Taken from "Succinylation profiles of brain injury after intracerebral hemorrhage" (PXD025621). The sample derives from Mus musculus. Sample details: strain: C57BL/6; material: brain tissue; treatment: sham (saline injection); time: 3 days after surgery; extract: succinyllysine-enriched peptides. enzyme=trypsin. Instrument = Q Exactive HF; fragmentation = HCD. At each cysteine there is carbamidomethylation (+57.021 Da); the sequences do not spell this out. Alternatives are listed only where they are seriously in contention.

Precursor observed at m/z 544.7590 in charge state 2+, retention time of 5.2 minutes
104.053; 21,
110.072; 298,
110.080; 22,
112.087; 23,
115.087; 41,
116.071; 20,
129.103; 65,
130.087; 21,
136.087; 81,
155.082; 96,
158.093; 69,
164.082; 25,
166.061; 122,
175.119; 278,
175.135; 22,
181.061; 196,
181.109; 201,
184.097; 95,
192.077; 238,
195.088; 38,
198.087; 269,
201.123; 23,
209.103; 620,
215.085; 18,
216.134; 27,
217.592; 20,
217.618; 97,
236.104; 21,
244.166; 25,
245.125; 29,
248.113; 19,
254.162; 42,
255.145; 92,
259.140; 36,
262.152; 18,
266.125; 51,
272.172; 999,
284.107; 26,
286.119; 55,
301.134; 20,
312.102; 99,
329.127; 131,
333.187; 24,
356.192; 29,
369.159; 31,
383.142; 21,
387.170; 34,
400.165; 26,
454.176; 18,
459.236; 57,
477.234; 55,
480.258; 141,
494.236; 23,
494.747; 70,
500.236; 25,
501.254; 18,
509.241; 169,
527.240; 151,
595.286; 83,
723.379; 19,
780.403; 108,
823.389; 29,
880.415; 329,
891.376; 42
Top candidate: AHGK(succ)DFASR (highly likely)
PTMs: succinylation on K4
Formula: C46H69N15O16
Bond coverage: 8 of 8
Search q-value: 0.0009
Source protein: Dihydrolipoyl dehydrogenase, mitochondrial (Dld, O08749)
Position in protein: 101-109
Protein's organism: Mus musculus
Cleavage: one end was not made by the enzyme
Order not shown by the fragments: none
Identified fragments: y1 at 175.119, y2 at 262.152, y3 at 333.187, y4 at 480.258, y5 at 595.286, y6 at 823.389, y7 at 880.415, y8^2 at 509.241, b2 at 209.103, b3 at 266.125, b4 at 494.236, y1-NH3 at 158.093, y2-NH3 at 245.125, y8-H2O^2 at 500.236, b3-H2O at 248.113, a2 at 181.109, immonium H at 110.072, immonium R-NH3 at 112.087